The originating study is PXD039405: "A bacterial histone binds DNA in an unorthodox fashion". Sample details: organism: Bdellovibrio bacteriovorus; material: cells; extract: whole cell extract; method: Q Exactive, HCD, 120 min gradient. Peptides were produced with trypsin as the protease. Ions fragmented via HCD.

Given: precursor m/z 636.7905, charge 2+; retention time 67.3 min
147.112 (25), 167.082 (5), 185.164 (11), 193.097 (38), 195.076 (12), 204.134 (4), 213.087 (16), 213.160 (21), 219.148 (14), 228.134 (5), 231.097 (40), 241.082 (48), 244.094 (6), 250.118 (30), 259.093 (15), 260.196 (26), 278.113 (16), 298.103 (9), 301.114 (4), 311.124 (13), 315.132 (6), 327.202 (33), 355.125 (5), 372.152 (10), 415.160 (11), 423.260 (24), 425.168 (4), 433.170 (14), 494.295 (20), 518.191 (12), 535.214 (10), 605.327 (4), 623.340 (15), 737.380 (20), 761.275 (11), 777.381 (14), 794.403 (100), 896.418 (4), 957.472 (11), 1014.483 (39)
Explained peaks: y1 147.112; y2 260.196; y3 423.260; y4 494.295; y5 623.340; y6 737.380; y7 794.403; y8 957.472; y9 1014.483; b2 259.093; y5-18 605.327; y7-17 777.381; b2-18 241.082; b3-18 298.103; b5-18 518.191; b7-18 761.275; a2 231.097; int NE 244.094; int GYG 278.113; int GNE 301.114; int NEA 315.132; int GNEA 372.152
Candidates:
1. EEGYGNEAYLK (0.99)
Mods: none | Molecular formula: C56H81N13O21 | Calculated monoisotopic mass: 1271.5670 Da | Error: -0.4 ppm | Bonds covered: 9 of 10 | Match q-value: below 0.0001 | Protein match: PLD phosphodiesterase domain-containing protein (Bd3603, Q6MHE6) | Order taken from the database: none